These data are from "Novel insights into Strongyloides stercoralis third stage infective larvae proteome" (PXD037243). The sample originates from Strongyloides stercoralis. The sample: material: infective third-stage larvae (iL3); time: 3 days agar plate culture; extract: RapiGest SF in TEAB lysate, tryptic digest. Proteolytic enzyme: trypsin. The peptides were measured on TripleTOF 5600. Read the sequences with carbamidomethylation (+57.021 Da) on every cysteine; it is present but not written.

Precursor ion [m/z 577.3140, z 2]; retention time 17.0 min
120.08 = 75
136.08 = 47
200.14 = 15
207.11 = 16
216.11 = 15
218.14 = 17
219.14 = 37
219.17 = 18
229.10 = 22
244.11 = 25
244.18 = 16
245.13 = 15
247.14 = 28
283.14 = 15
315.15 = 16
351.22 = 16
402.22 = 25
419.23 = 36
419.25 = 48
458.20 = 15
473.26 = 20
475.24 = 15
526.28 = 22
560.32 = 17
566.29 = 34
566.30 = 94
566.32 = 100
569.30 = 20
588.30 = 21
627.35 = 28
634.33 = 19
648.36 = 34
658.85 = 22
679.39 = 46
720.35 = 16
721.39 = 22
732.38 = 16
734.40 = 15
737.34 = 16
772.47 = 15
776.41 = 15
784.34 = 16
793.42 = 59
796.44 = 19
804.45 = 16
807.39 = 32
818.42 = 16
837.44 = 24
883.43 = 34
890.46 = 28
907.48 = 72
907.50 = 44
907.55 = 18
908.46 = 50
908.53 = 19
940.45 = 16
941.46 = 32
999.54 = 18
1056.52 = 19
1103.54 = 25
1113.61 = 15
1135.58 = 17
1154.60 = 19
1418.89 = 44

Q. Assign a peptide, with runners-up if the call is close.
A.
1. FVNNIFPFR, 99%

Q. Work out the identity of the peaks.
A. 419.23 y(3) | 566.30 y(4) | 679.39 y(5) | 793.42 y(6) | 907.48 y(7) | 247.14 b(2) | 475.24 b(4) | 588.30 b(5) | 402.22 y(3)-NH3 | 776.41 y(6)-NH3 | 890.46 y(7)-NH3 | 458.20 b(4)-NH3 | 219.14 a(2) | 120.08 Imm-F

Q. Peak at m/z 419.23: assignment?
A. m/z 419.23 = y(3); the last 3 residues (PFR), charge 1+.